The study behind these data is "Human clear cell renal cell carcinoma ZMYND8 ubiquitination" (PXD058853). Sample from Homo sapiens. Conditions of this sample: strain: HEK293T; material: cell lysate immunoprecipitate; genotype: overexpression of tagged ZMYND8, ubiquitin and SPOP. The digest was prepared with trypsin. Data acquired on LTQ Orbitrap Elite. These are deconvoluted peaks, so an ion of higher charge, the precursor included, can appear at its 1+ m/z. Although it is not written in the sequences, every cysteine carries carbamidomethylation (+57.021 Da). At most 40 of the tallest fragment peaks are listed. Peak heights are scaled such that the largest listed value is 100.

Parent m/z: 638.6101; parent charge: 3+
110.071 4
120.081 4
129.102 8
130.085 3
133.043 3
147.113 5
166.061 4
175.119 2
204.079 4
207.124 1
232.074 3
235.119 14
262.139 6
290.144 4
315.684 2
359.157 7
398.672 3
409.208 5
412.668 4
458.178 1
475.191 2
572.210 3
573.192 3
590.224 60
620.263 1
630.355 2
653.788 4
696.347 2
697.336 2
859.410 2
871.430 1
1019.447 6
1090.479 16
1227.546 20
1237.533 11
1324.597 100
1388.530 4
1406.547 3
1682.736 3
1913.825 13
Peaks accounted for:
147.113 → y1
262.139 → y2
409.208 → y3
696.347 → y6
859.410 → y7
1019.447 → y8
1090.479 → y9
1227.546 → y10
1324.597 → y11
1682.736 → y14
232.074 → b2
475.191 → b4
590.224 → b5
412.668 → b7^2+
1406.547 → b12
129.102 → y1-18
130.085 → y1-17
653.788 → y11-18^2+
458.178 → b4-17
572.210 → b5-18
573.192 → b5-17
1388.530 → b12-18
133.043 → a1
204.079 → a2
207.124 → int. PH-28
235.119 → int. PH
359.157 → int. KDD
110.071 → imm H
120.081 → imm F
Peptide: CAKDDPHACYSTVFDK 0.99
PTMs: only the fixed ones | Theoretical neutral mass: 1912.8084 Da | Precursor mass error: +0.0 ppm | Bond coverage: 12 of 15 | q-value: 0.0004 | Protein's organism: Bos taurus | Observed mass: 1912.808 Da